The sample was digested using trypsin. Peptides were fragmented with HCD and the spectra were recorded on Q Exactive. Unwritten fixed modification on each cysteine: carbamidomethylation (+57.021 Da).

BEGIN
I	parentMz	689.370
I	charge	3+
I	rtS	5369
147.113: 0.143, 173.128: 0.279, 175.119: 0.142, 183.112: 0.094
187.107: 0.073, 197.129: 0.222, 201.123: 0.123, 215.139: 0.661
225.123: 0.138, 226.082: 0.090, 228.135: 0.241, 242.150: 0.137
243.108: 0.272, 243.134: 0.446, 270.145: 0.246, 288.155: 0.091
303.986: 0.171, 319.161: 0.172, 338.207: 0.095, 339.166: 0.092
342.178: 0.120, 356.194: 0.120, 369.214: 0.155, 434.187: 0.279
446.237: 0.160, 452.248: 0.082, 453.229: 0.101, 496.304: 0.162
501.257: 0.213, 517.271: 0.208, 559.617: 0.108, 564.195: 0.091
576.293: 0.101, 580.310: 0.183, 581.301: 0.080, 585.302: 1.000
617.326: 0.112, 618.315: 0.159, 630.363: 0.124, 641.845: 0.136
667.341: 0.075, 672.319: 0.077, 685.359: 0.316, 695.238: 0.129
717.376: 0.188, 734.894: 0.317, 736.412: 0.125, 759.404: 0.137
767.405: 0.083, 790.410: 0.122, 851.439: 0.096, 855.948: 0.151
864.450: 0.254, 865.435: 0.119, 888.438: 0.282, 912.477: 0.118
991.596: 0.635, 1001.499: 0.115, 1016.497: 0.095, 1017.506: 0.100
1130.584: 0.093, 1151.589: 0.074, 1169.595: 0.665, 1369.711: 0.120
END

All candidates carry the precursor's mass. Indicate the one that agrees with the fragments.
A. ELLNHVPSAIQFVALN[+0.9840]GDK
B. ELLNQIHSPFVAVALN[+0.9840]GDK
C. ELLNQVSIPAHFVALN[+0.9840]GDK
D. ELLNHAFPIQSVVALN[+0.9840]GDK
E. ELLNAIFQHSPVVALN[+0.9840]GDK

Pick C, ELLNQVSIPAHFVALN[+0.9840]GDK.

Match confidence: secure
Identified fragments: 147.113 is y1+, 173.128 is int. SI-CO, 183.112 is int. SI-H2O, 187.107 is int. VS, 201.123 is int. SI, 215.139 is a2+, 225.123 is b2-H2O+, 228.135 is int. LN, 243.108 is int. NQ, 243.134 is b2+, 319.161 is y3+, 338.207 is b3-H2O+, 342.178 is int. NQV, 356.194 is int. LNQ, 369.214 is int. SIPA, 434.187 is y4+, 452.248 is b4-H2O+, 453.229 is b4-NH3+, 501.257 is y9++, 576.293 is y11-H2O++, 580.310 is b5-H2O+, 581.301 is b5-NH3+, 585.302 is y11++, 618.315 is y6+, 641.845 is y12++, 685.359 is y13++, 717.376 is y7+, 734.894 is y14++, 790.410 is y15-NH3++, 855.948 is y16++, 864.450 is y8+, 912.477 is y17++, 1001.499 is y9+, 1151.589 is y11-H2O+, 1169.595 is y11+, 1369.711 is y13+